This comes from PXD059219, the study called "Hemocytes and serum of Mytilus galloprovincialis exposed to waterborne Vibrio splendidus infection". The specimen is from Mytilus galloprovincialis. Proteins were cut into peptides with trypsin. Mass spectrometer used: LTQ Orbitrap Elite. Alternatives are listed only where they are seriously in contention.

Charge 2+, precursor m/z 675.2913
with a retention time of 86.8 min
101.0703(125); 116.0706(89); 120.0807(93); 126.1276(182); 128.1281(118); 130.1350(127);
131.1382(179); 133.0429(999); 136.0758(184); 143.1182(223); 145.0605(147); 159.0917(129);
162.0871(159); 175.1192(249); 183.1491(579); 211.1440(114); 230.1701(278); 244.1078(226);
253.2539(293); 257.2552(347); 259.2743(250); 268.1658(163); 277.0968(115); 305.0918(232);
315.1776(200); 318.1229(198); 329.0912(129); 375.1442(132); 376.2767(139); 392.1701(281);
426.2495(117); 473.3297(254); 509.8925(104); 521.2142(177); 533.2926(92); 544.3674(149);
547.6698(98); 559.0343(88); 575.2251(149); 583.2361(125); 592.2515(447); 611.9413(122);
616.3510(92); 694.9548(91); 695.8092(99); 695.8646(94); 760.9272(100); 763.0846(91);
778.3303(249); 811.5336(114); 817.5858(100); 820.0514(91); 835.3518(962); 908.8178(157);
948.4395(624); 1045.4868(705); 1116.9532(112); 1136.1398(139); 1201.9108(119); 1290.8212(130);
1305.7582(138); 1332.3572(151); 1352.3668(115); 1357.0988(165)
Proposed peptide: SGC[Carbamidomethyl]PLGWAEGC[Carbamidomethyl]R (0.99)
PTMs: carbamidomethylation on C3 and carbamidomethylation on C11 | Monoisotopic mass: 1348.5652 Da | Mass error: +2.1 ppm | Matched intensity: 45% | Cleavages seen: 9 of 11 | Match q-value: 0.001 | Protein match: Apextrin C-terminal domain-containing protein (MGAL_10B087109, A0A8B6ECZ6) | Organism: Mytilus galloprovincialis | Residues whose order the peaks leave open: S1-G2, G10-C11
Peak assignments:
* 133.04 = imm C(cam)
* 835.35 = y7
* 1045.49 = y9
* 948.44 = y8
* 592.25 = y5
* 392.17 = y3
* 175.12 = y1
* 778.33 = y6
* 305.09 = b3
* 318.12 = y2-NH3
* 521.21 = y4
* 268.17 = internal PLG
* 575.23 = y5-NH3
* 145.06 = b2
* 375.14 = y3-NH3
* 159.09 = imm W
* 277.10 = a3